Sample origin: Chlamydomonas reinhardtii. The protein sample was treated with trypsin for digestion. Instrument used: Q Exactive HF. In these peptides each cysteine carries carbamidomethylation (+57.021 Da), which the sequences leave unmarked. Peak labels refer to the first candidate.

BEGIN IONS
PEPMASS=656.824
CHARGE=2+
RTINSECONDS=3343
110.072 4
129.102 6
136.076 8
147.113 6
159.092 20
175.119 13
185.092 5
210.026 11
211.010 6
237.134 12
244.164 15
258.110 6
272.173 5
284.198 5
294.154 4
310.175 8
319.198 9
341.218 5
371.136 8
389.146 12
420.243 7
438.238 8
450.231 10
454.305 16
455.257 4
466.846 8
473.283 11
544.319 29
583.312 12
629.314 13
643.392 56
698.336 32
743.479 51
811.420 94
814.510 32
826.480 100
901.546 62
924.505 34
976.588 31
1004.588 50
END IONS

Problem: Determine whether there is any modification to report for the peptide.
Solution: None to report.

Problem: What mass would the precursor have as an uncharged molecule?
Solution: Mass (neutral) 1311.633 Da, computed as (m/z − 1.00728) × 2.

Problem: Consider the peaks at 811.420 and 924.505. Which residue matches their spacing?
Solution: For a gap of 113.085, the match is leucine or isoleucine (L/I), with residue mass 113.084.

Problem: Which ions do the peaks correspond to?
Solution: 147.113: y1, 319.198: y3, 420.243: y4, 583.312: y5, 698.336: y6, 811.420: y7, 924.505: y8, 389.146: b3, 129.102: y1-H2O, 371.136: b3-H2O, 136.076: imm Y, 159.092: imm W

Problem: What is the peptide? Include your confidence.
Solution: DSWLIDYTATK [99%]

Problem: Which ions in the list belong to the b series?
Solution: b3.

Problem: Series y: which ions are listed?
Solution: y1, y3, y4, y5, y6, y7 and y8.